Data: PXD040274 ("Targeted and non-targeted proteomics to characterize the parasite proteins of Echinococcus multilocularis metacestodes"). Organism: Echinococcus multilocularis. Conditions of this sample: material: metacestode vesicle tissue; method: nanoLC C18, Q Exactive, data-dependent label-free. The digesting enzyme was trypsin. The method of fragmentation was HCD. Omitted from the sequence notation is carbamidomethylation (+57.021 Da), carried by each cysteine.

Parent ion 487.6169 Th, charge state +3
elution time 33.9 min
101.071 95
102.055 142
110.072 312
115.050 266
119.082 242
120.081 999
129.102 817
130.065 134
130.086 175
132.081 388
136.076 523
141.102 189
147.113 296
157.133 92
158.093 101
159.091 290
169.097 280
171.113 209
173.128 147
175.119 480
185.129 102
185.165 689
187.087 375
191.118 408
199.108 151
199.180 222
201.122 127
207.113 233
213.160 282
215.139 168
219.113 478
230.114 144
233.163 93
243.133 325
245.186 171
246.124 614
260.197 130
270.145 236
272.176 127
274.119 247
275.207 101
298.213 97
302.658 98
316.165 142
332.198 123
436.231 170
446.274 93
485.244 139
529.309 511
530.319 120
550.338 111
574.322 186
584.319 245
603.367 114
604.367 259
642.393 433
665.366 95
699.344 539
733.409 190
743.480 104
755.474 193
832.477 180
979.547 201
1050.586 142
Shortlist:
1) LVTPAFVESELKK (prob. 99%)
Elemental formula: C68H113N15O20 | Theoretical neutral mass: 1459.8286 Da | Mass error: +0.2 ppm | Intensity explained: 31% | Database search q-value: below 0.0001 | Protein match: Pseudouridine metabolizing bifunctional protein (EmuJ_001035600, A0A068YDK4) | Position in protein: 476-488 | Precursor neutral mass: 1459.829 Da
Fragment annotation:
Imm-E 102.055
Imm-F 120.081
y1-H2O 129.102
y1-NH3 130.086
y1 147.113
a2 185.165
b2 213.160
internal TPA 270.145
y2 275.207
internal PAF 316.165
y10++ 574.322
y5 604.367
y6 733.409
y7 832.477
y8 979.547
y9 1050.586